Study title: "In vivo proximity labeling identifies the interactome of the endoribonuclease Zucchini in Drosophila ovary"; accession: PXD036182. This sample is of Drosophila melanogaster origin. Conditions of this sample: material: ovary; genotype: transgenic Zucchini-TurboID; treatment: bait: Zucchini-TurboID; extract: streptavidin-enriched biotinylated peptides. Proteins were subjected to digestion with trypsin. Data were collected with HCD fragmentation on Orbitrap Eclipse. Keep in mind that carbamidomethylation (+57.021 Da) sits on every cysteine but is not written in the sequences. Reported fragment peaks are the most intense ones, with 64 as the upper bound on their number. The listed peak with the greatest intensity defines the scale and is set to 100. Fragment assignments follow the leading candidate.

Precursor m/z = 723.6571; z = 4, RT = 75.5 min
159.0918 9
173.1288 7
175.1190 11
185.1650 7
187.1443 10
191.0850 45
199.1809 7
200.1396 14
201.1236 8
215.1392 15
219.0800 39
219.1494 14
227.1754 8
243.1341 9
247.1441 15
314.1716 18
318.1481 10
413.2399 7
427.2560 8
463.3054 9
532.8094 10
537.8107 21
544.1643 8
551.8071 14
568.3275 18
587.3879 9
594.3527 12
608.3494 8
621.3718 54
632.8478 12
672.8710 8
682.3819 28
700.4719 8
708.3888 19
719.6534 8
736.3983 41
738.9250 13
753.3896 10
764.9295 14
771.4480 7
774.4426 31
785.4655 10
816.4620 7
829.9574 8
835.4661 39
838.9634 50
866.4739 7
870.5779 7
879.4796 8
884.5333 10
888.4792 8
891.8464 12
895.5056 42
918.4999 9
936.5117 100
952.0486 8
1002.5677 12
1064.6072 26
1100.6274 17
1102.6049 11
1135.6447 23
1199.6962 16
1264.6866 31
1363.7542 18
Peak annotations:
m/z 159.0918: immonium W
m/z 173.1288: internal-TV-CO
m/z 175.1190: y1+
m/z 187.1443: internal-TL-CO
m/z 191.0850: a2+
m/z 199.1809: internal-LI-CO
m/z 200.1396: internal-AK
m/z 201.1236: internal-TV
m/z 215.1392: internal-TL
m/z 219.0800: b2+
m/z 227.1754: internal-LI
m/z 243.1341: internal-IE
m/z 314.1716: internal-IEA
m/z 318.1481: b3+
m/z 413.2399: internal-EAIV
m/z 427.2560: internal-LIEA
m/z 532.8094: y9++
m/z 551.8071: b9++
m/z 568.3275: y10++
m/z 608.3494: b10++
m/z 621.3718: y5+
m/z 632.8478: y11++
m/z 672.8710: b11++
m/z 682.3819: y12++
m/z 708.3888: b12++
m/z 736.3983: y6+
m/z 738.9250: y13++
m/z 764.9295: b13++
m/z 774.4426: y14++
m/z 829.9574: y15-H2O++
m/z 835.4661: y7+
m/z 838.9634: y15++
m/z 888.4792: b7+
m/z 891.8464: y23+++
m/z 895.5056: y16++
m/z 918.4999: y8-H2O+
m/z 936.5117: y8+
m/z 952.0486: y17++
m/z 1002.5677: y18++
m/z 1064.6072: y9+
m/z 1102.6049: b9+
m/z 1135.6447: y10+
m/z 1264.6866: y11+
m/z 1363.7542: y12+
Peptide call: SMVKKWQTLIEAIVEAKTVDGYLLR, firm, 99%
Modified residues: none
Chemical formula: C132H219N33O37S
Calculated mass: 2890.5990 Da
From protein: Small ribosomal subunit protein eS1 (RpS3A, P55830)
Position in protein: 115-139
Precursor neutral mass: 2890.599 Da
Residues the ladder does not order: S1-M2, K4-Q7, G21-L24